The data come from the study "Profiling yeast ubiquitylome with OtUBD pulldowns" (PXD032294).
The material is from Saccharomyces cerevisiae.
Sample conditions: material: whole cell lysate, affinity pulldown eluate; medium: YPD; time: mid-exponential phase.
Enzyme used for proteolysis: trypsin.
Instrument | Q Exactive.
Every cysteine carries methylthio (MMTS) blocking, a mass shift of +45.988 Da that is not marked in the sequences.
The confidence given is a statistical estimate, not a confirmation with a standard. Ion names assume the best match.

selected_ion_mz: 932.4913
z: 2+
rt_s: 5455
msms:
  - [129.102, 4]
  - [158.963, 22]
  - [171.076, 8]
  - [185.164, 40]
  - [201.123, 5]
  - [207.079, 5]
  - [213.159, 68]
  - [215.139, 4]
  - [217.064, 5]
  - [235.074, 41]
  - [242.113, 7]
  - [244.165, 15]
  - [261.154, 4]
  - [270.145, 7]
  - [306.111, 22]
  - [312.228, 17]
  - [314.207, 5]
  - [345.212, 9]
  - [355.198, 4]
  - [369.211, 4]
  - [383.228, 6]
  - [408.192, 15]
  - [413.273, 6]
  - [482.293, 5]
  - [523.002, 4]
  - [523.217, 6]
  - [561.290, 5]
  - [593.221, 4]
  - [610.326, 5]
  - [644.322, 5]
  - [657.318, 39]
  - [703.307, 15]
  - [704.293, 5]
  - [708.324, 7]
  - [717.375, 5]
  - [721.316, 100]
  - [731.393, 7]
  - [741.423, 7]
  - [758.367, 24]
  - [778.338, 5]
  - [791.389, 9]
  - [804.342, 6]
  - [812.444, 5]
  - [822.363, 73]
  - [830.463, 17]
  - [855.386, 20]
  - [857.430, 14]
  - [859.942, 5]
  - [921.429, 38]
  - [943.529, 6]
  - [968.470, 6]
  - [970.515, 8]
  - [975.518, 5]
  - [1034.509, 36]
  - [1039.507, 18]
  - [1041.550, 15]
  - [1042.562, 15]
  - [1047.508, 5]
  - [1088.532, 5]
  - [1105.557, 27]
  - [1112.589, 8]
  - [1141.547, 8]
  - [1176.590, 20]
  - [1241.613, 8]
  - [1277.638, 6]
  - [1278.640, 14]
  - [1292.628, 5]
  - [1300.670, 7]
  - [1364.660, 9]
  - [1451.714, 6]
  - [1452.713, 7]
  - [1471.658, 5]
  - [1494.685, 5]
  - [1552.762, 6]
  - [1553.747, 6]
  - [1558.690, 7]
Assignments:
- y6, 721.316
- y7, 822.363
- b2, 213.159
- a2, 185.164
- y6-CH4SO, 657.318
- y8, 921.429
- y9, 1034.509
- y10, 1105.557
- y7-CH4SO, 758.367
- y11, 1176.590
- b9, 830.463
- b3, 312.228
- y10-CH4SO, 1041.550
- y3, 408.192
- y6-H2O, 703.307
- y8-CH4SO, 857.430
- y13, 1364.660
- y9-CH4SO, 970.515
- y11-CH4SO, 1112.589
- y13-CH4SO, 1300.670
- b8-H2O, 741.423
- y14 M+1, 1452.713
- b10, 943.529
- y12, 1277.638
- y4, 523.217
- b4, 413.273
- y15, 1552.762
- y14, 1451.714
- y7-H2O, 804.342
- b9-H2O, 812.444
- VT internal, 201.123
- IVT internal, 314.207
- b5-H2O, 482.293
- y10-NH3, 1088.532
- y6-NH3, 704.293
- y2, 261.154
- y1-H2O, 129.102
Interpretation: VIVTSSTAALVTPTDM(ox)NK (high, 99%)
Modifications: oxidation on M16
Formula: C79H138N20O29S
Calculated monoisotopic mass: 1862.9659 Da
Precursor mass error: +1.1 ppm
Explained intensity: 66%
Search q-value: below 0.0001
Observed mass: 1862.968 Da
Residues the ladder does not order: V1-I2, P13-T14, N17-K18